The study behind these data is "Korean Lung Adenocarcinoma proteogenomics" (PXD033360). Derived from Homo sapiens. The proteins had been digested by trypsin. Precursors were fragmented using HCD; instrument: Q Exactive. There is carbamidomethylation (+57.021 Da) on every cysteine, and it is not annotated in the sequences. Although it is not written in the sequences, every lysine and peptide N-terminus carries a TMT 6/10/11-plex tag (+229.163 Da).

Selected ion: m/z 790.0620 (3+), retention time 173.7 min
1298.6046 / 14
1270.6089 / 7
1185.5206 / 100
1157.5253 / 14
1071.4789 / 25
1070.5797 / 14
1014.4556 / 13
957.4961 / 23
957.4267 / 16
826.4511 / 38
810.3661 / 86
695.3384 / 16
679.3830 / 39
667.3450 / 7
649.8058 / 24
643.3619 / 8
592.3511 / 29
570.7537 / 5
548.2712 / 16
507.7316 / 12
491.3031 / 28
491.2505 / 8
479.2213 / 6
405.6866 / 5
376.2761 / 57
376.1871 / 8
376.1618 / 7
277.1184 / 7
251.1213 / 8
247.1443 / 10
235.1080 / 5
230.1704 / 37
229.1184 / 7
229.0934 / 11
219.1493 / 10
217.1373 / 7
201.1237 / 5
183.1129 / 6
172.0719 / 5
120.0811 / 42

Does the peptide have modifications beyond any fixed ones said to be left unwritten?
No, none to report.

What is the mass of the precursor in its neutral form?
2367.164 Da [(m/z − 1.00728) × 3].

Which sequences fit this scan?
TCGFDFGGNIIMFSTDK - 99%

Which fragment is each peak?
376.2761 y1 | 491.3031 y2 | 592.3511 y3 | 679.3830 y4 | 826.4511 y5 | 957.4961 y6 | 1070.5797 y7 | 491.2505 b2 | 548.2712 b3 | 695.3384 b4 | 810.3661 b5 | 957.4267 b6 | 1014.4556 b7 | 1071.4789 b8 | 1185.5206 b9 | 1298.6046 b10 | 667.3450 a4 | 1157.5253 a9 | 1270.6089 a10 | 172.0719 internal-GN | 229.0934 internal-GGN | 235.1080 internal-FS | 376.1618 internal-FGGN | 120.0811 imm. F | 230.1704 whole tag

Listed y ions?
y1, y2, y3, y4, y5, y6 and y7.

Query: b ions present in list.
b2, b3, b4, b5, b6, b7, b8, b9 and b10.